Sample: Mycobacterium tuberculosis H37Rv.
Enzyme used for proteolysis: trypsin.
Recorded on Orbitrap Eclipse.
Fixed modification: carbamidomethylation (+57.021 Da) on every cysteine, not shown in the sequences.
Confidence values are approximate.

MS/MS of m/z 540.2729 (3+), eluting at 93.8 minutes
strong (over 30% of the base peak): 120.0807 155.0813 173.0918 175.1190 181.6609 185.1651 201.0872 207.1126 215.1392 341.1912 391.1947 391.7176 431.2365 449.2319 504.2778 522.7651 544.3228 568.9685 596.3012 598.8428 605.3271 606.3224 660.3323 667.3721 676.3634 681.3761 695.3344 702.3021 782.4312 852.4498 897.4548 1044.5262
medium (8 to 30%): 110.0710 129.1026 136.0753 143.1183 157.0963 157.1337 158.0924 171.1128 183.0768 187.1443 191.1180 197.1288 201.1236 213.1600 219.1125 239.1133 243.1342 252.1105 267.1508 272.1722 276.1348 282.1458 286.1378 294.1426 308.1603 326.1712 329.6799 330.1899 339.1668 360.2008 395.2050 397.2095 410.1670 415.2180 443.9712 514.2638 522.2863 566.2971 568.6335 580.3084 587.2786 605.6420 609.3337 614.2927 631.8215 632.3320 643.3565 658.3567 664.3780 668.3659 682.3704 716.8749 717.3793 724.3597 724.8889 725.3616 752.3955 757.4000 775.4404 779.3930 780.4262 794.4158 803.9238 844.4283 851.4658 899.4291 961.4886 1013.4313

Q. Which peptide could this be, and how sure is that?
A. {"EAVGAFFDTHIAANR": 0.99}

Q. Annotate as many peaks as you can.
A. 175.1190 is y1+, 360.2008 is y3+, 431.2365 is y4+, 544.3228 is y5+, 681.3761 is y6+, 341.1912 is y6++, 782.4312 is y7+, 391.7176 is y7++, 897.4548 is y8+, 449.2319 is y8++, 1044.5262 is y9+, 522.7651 is y9++, 596.3012 is y10++, 631.8215 is y11++, 660.3323 is y12++, 201.0872 is b2+, 158.0924 is y1-NH3+, 183.0768 is b2-H2O+, 282.1458 is b3-H2O+, 339.1668 is b4-H2O+, 173.0918 is a2+, 276.1348 is GAF internal, 110.0710 is H immonium, 120.0807 is F immonium

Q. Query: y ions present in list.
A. y1, y3, y4, y5, y6, y7, y8, y9, y10, y11 and y12.